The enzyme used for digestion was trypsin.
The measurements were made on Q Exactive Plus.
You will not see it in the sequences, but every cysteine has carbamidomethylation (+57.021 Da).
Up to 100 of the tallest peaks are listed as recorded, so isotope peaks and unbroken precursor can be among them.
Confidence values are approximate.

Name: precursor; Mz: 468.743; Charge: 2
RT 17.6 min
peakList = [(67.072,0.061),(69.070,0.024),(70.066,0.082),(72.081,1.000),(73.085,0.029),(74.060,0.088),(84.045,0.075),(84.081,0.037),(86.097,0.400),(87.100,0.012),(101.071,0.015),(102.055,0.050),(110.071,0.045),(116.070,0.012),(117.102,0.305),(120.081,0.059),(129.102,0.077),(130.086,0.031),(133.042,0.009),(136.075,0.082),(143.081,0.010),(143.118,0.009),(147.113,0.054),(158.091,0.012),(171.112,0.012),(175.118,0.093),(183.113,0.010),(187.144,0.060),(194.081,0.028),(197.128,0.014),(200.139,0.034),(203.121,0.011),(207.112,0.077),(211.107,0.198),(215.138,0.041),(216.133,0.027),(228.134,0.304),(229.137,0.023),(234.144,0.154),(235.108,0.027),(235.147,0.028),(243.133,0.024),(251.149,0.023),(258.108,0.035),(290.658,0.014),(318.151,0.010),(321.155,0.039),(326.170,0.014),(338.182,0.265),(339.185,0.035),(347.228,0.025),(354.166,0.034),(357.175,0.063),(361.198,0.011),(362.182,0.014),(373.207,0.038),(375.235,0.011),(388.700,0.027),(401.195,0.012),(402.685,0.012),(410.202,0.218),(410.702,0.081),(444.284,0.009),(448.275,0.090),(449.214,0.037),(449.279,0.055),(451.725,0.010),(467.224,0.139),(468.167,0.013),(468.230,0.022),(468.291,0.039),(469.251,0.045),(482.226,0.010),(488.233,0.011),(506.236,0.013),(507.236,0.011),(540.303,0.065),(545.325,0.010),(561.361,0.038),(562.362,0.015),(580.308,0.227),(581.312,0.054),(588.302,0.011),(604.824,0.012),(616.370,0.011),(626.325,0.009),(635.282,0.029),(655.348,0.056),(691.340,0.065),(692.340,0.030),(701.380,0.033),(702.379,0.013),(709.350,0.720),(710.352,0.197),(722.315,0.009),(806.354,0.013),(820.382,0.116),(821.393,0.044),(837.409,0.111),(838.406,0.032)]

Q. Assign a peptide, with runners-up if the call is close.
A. VQEIEYR (95%)

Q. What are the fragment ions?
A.
ion	m/z
Imm-V	72.081
Imm-V M+1	73.085
Imm-E-18	84.045
Imm-L/I	86.097
Imm-L/I M+1	87.100
Imm-Q	101.071
Imm-E	102.055
Imm-Y	136.075
y1-17	158.091
y1	175.118
a2	200.139
b2-17	211.107
internal-EI-28	215.138
b2	228.134
b2 M+1	229.137
internal-EI	243.133
internal-QE	258.108
y4^2	290.658
y2-17	321.155
y2	338.182
y2 M+1	339.185
b3	357.175
y6-18^2	410.202
y6-18^2 M+1	410.702
y3-18	449.214
y4	580.308
y4 M+1	581.312
y5-18	691.340
y5-18 M+1	692.340
y5	709.350
y5 M+1	710.352
y6-17	820.382
y6	837.409
y6 M+1	838.406